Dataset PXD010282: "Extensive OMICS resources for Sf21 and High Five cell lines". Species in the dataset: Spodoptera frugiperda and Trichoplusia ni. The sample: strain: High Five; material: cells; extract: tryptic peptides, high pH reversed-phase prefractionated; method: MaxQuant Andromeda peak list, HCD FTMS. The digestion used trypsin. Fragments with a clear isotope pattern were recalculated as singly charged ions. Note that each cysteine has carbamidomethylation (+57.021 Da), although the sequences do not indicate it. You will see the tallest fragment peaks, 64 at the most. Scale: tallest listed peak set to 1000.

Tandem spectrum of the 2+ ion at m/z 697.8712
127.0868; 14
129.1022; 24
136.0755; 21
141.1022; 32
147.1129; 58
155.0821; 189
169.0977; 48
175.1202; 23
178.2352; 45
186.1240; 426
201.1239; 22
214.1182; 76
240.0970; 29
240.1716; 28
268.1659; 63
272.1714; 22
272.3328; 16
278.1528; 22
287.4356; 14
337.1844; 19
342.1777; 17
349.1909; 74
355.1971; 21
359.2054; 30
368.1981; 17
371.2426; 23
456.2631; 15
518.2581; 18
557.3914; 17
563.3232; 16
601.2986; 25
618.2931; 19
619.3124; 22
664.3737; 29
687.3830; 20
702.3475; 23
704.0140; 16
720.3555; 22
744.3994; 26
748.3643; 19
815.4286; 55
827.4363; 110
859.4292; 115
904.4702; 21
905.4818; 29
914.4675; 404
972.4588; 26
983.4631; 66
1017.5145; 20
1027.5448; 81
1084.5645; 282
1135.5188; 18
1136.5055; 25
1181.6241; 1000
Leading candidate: NVPGISYTTIAMK
Chance of being right: 99%
Mods: none | Theoretical neutral mass: 1393.7275 Da | Precursor error: +0.2 ppm | Backbone bonds with an ion: 10 of 12 | Order not fixed by the main ion series: N1-V2, T9-I10
Annotation: internal PG-CO 127.09, y1-H2O 129.10, imm(Y) 136.08, y1 147.11, internal PG 155.08, a2 186.12, internal IS 201.12, b2 214.12, internal PGI 268.17, y2 278.15, y3 349.19, internal PGIS 355.20, b4 368.20, internal PGISY 518.26, y5 563.32, internal PGISYT 619.31, y6 664.37, y7 827.44, y8 914.47, y9 1027.54, y10 1084.56, y11 1181.62